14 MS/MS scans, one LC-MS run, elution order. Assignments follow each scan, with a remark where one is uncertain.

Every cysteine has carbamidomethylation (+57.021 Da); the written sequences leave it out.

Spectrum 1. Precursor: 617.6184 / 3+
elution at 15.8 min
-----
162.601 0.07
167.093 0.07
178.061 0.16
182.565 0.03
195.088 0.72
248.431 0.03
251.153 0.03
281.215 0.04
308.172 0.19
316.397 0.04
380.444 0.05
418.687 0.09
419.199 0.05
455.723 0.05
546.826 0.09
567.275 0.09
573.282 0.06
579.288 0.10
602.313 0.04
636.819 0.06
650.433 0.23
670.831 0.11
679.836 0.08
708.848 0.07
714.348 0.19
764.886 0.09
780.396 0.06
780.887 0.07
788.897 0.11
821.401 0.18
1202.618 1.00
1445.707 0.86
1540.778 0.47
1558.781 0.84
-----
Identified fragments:
* 167.093 = a2
* 195.088 = b2
* 251.153 = internal HL
* 308.172 = b3
* 679.836 = y12-H3PO4 2+
* 821.401 = y7
* 1202.618 = y10
* 1445.707 = y13-H3PO4
* 1558.781 = y14-H3PO4
Sequence: GHLSSS[Phospho]PQRPHHSSTR
Match confidence: 0.70
Close rivals: GHLSS[Phospho]SPQRPHHSSTR, probability 0.15; none of these, probability 0.15
The peaks do not settle the modification site.
From protein: Myelin basic protein (mbpa, A0A6P6RKG4)
Position in protein: 45-60

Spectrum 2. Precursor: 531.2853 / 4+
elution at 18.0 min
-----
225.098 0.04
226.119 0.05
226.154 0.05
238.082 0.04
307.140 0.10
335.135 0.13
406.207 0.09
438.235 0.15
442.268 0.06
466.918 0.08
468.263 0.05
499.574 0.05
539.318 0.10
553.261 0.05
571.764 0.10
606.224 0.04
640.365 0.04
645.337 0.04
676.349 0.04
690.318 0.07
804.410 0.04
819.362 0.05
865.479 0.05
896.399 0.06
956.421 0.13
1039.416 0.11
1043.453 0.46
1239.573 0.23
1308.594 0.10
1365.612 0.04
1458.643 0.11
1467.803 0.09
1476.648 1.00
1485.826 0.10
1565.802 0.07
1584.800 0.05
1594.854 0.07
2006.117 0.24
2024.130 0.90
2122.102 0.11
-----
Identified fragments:
* 442.268 = y4
* 468.263 = b4-H3PO4
* 539.318 = y5
* 640.365 = y6
* 865.479 = y8
* 1485.826 = b13-H3PO4
* 1565.802 = b13-H2O
Sequence: RNS[Phospho]KPQIQPKPQTPPPTK
Match confidence: 0.90
Share of listed intensity explained: 9%
Backbone bonds with an ion: 4 of 17
From protein: Synapsin-1 (LOC113054931, A0A6P6KYS6)
Position in protein: 531-548

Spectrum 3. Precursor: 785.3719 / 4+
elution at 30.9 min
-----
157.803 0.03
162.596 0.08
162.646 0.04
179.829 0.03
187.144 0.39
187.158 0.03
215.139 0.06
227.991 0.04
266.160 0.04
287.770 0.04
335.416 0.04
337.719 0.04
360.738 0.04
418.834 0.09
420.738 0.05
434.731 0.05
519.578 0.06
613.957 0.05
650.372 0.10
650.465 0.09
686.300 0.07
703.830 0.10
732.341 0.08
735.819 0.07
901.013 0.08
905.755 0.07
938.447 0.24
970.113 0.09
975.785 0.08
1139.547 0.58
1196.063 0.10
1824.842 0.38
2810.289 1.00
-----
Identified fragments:
* 187.144 = a2
* 215.139 = b2
* 266.160 = internal HK
* 1139.547 = y10
* 1196.063 = y20 2+
* 1824.842 = y15
* 2810.289 = y25
Sequence: TLNPGGHAEHDGKPYCHKPCYAALYGPK
Match confidence: 0.60
Close rivals: none of these, probability 0.40

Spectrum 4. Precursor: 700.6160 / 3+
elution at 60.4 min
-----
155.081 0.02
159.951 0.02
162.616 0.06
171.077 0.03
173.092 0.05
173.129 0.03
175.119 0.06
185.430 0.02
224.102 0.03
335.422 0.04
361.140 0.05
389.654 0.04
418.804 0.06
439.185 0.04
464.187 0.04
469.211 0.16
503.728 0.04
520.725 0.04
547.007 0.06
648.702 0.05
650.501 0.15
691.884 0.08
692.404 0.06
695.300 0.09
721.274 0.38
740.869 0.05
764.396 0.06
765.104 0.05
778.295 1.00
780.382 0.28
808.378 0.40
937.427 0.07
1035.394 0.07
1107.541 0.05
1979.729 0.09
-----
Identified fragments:
* 155.081 = internal GP
* 175.119 = y1
* 361.140 = y5 2+
* 389.654 = y6 2+
* 439.185 = y7 2+
* 464.187 = y3
* 469.211 = b8-H3PO4 2+
* 721.274 = y5
* 778.295 = y6
* 808.378 = b7-H3PO4
* 1035.394 = b8
Sequence: HCSQLS[Phospho]LESTVGPCCER
Match confidence: 0.55
Close rivals: HCS[Phospho]QLSLESTVGPCCER, probability 0.40
The peaks do not settle the modification site.

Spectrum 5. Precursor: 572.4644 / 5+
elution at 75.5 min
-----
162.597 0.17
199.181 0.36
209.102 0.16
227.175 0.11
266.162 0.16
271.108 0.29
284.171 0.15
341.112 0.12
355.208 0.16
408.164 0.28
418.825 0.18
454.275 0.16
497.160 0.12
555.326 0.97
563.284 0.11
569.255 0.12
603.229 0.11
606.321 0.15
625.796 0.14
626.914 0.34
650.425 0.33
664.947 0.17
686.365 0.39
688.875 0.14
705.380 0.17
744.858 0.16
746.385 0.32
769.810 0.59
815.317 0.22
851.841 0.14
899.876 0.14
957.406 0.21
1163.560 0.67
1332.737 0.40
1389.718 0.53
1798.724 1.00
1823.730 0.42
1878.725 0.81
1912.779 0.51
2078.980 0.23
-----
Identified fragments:
* 266.162 = y2-H2O
* 284.171 = y2
* 355.208 = y3
* 454.275 = y4
* 555.326 = y5
* 686.365 = y6
* 1823.730 = b17-H2O
* 1912.779 = b18
Sequence: NPYGNDDGGRNNSDHVEAIFMTVAHK
Match confidence: 0.60
Close rivals: none of these, probability 0.40

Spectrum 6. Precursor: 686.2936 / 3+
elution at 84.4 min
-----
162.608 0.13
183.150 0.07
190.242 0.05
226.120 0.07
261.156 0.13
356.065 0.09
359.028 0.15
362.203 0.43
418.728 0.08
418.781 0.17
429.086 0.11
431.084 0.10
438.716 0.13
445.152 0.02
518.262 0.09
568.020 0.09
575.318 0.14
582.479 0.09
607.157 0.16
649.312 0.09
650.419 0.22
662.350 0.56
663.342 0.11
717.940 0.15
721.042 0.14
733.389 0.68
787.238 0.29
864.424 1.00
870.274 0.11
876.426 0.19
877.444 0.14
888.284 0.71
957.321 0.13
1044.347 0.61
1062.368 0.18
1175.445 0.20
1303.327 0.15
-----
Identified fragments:
* 261.156 = y2
* 362.203 = y3
* 575.318 = y5
* 607.157 = b4
* 662.350 = y6
* 733.389 = y7
* 787.238 = b6-H2O
* 864.424 = y8
* 888.284 = b7-H2O
* 1062.368 = b9-H2O
* 1175.445 = b10-H2O
Sequence: [Acetyl]-MEHS[Phospho]PTTSSLMASNVTNK
Match confidence: 0.85
Close rivals: none of these, probability 0.15
Share of listed intensity explained: 57%
Backbone bonds with an ion: 7 of 17

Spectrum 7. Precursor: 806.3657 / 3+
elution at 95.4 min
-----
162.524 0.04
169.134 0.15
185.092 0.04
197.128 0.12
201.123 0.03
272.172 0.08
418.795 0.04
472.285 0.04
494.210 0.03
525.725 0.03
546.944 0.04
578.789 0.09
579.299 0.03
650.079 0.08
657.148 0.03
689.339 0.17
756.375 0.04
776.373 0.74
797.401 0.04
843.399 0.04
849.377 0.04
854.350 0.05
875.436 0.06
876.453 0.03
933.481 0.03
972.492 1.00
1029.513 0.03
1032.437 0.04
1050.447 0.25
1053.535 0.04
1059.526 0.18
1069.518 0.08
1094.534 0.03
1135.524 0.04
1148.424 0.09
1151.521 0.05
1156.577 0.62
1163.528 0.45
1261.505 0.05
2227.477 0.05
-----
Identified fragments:
* 169.134 = internal PV-CO
* 185.092 = internal PS
* 197.128 = internal PV
* 201.123 = b2
* 272.172 = y2
* 472.285 = y4
* 525.725 = b10-H3PO4 2+
* 578.789 = y11 2+
* 689.339 = y6
* 776.373 = y7
* 849.377 = b8-H2O
* 875.436 = y8
* 972.492 = y9
* 1050.447 = b10-H3PO4
* 1059.526 = y10
* 1148.424 = b10
* 1156.577 = y11
* 1163.528 = b11-H3PO4
* 1261.505 = b11
Sequence: SIEDLHGDS[Phospho]NLPSPVSGCSIPR
Match confidence: 0.55
Close rivals: S[Phospho]IEDLHGDSNLPSPVSGCSIPR, probability 0.35
The peaks do not settle the modification site.
From protein: Formin-like protein 2 isoform X1 (fmnl2b, A0A6P6P318)
Position in protein: 171-192

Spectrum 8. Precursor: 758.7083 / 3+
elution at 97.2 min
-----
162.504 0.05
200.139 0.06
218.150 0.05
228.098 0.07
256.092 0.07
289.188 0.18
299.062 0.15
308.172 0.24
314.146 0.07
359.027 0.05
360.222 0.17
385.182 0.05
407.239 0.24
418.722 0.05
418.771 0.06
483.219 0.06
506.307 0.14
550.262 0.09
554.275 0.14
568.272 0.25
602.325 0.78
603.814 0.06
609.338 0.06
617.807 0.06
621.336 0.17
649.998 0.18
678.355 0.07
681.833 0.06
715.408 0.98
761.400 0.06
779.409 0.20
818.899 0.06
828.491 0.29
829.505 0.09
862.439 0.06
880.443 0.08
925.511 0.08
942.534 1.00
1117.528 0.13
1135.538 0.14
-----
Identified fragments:
* 200.139 = y2-H2O
* 218.150 = y2
* 289.188 = y3
* 308.172 = b3
* 314.146 = internal NQA
* 360.222 = y4
* 385.182 = internal NQAA
* 407.239 = b4
* 506.307 = b5
* 568.272 = b12-H3PO4 2+
* 602.325 = y6
* 617.807 = b13-H3PO4 2+
* 621.336 = b6
* 678.355 = b7
* 715.408 = y7
* 761.400 = b8-H2O
* 779.409 = b8
* 828.491 = y8
* 862.439 = b9-H2O
* 880.443 = b9
* 925.511 = y9-NH3
* 942.534 = y9
* 1135.538 = b12-H3PO4
Sequence: GIHVVDGTTGS[Phospho]EVNLLNQAAAK
Match confidence: 0.90
Close rivals: GIHVVDGTT[Phospho]GSEVNLLNQAAAK, probability 0.10
The peaks do not settle the modification site.
Share of listed intensity explained: 79%
Backbone bonds with an ion: 14 of 21
From protein: Tetratricopeptide repeat protein 9A-like (LOC113061671, A0A6P6LQK9)
Position in protein: 110-131

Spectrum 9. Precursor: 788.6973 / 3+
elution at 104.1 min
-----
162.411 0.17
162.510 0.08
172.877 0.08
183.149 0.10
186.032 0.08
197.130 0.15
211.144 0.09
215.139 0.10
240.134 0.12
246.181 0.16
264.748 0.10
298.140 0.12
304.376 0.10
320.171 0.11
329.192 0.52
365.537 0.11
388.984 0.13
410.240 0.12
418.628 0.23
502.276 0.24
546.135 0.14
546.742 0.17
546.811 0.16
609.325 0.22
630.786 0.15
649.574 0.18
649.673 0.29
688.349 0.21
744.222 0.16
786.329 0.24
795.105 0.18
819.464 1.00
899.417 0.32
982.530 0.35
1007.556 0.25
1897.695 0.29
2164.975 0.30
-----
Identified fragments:
* 246.181 = y2
* 320.171 = b2
* 410.240 = y7 2+
* 502.276 = b4-H3PO4
* 609.325 = y5
* 688.349 = b6-H3PO4
* 786.329 = b6
* 819.464 = y7
* 899.417 = b7
* 1007.556 = y9
Sequence: RYS[Phospho]IGEIDNNDSTPLYAEVK
Match confidence: 0.90
Share of listed intensity explained: 38%
Backbone bonds with an ion: 7 of 19
From protein: FERM and PDZ domain-containing protein 3-like isoform X1 (LOC113113411, A0A6P6QSQ7)
Position in protein: 1350-1369

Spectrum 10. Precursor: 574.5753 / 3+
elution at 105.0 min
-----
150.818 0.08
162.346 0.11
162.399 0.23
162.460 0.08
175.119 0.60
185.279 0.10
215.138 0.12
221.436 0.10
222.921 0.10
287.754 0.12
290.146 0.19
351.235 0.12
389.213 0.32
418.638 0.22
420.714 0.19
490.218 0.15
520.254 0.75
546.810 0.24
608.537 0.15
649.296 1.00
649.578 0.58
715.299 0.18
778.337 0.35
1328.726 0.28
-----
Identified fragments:
* 175.119 = y1
* 290.146 = y2
* 389.213 = y3
* 520.254 = y4
* 649.296 = y5
* 778.337 = y6
Sequence: SKSMTS[Phospho]ELEEMVDR
Match confidence: 0.30
Close rivals: S[Phospho]KSMTSELEEMVDR, probability 0.25; SKS[Phospho]MTSELEEMVDR, probability 0.20; SKSMT[Phospho]SELEEMVDR, probability 0.10
The peaks do not settle the modification site.

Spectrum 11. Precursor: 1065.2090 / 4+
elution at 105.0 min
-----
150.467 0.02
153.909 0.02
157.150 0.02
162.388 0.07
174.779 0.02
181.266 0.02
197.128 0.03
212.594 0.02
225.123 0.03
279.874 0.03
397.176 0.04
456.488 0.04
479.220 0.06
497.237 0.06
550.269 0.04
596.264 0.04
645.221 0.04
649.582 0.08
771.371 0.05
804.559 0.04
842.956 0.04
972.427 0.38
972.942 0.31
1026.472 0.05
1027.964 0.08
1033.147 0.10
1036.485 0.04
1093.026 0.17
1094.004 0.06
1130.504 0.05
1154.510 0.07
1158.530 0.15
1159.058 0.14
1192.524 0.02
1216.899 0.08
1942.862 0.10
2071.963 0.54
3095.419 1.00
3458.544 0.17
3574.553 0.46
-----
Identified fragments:
* 225.123 = b2-H2O
* 397.176 = b4-NH3
* 497.237 = b5-H2O
* 771.371 = y6
* 972.427 = y18 2+
* 1027.964 = y19-NH3 2+
* 1036.485 = y19 2+
* 1093.026 = y20 2+
* 2071.963 = y19
* 3574.553 = y33-H3PO4
Sequence: ELGNTADAS[Phospho]DEDEETTALMIKPGSGSSANEEKENESFFK
Match confidence: 0.25
Close rivals: ELGNTADASDEDEETT[Phospho]ALMIKPGSGSSANEEKENESFFK, probability 0.15; ELGNTADASDEDEET[Phospho]TALMIKPGSGSSANEEKENESFFK, probability 0.10; ELGNT[Phospho]ADASDEDEETTALMIKPGSGSSANEEKENESFFK, probability 0.10; none of these, probability 0.40
The peaks do not settle the modification site.

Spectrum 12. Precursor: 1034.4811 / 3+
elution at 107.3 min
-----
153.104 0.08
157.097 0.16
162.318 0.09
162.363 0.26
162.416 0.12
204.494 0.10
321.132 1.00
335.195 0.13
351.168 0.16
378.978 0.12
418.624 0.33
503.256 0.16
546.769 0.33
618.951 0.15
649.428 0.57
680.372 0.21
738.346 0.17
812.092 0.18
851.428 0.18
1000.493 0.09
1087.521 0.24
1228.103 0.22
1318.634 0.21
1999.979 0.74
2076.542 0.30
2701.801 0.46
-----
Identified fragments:
* 335.195 = y3
* 351.168 = b4-H3PO4
* 680.372 = y12 2+
* 1000.493 = y18 2+
* 1228.103 = y23 2+
* 1318.634 = y25-NH3 2+
* 1999.979 = y18
Sequence: S[Phospho]PPSPTPADTAPAMPEDNRPSTWALVTSK
Match confidence: 0.40
Close rivals: SPPS[Phospho]PTPADTAPAMPEDNRPSTWALVTSK, probability 0.20; none of these, probability 0.40
The peaks do not settle the modification site.

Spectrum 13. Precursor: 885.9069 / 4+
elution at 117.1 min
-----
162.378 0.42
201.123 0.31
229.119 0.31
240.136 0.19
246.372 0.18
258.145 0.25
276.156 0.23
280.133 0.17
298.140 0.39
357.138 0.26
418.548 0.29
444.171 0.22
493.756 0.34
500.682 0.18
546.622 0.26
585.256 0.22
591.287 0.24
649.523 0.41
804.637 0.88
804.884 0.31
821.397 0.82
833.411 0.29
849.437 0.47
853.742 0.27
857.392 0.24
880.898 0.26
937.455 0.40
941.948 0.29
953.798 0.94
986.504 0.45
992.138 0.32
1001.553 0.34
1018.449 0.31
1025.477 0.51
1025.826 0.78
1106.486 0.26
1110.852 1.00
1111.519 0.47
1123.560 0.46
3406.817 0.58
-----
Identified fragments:
* 201.123 = a2
* 229.119 = b2
* 258.145 = y2-H2O
* 276.156 = y2
* 298.140 = b3-H2O
* 493.756 = y8 2+
* 585.256 = b6-H2O
* 821.397 = y13-NH3 2+
* 849.437 = y7
* 986.504 = y8
* 1018.449 = b25 3+
* 1123.560 = y9
Sequence: IDSATDLEY[Phospho]LKDSHVDQLYMHHMETLVEK
Match confidence: 0.20
Close rivals: IDS[Phospho]ATDLEYLKDSHVDQLYMHHMETLVEK, probability 0.15; IDSATDLEYLKDSHVDQLY[Phospho]MHHMETLVEK, probability 0.10; IDSATDLEYLKDS[Phospho]HVDQLYMHHMETLVEK, probability 0.05; none of these, probability 0.50
The peaks do not settle the modification site.

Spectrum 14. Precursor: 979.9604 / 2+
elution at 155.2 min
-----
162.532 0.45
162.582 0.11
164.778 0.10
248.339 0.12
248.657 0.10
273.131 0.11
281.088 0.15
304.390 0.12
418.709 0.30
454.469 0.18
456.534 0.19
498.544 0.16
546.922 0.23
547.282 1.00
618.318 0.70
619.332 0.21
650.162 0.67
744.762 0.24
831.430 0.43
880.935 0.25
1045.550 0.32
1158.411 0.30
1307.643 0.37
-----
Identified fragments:
* 281.088 = b2
* 547.282 = y5
* 618.318 = y6
* 831.430 = y8
* 1045.550 = y10
* 1307.643 = y12
Sequence: S[Phospho]LELEDFTLNVAPTSSR
Match confidence: 0.90
Share of listed intensity explained: 44%
Backbone bonds with an ion: 6 of 16
From protein: Uncharacterized protein LOC113076898 (LOC113076898, A0A6P6N7V7)
Position in protein: 72-88

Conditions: Sample origin: Carassius carassius. Experimental condition: material: brain; extract: phosphopeptides (TiO2 enrichment). The protease here was trypsin. The data come from Q Exactive.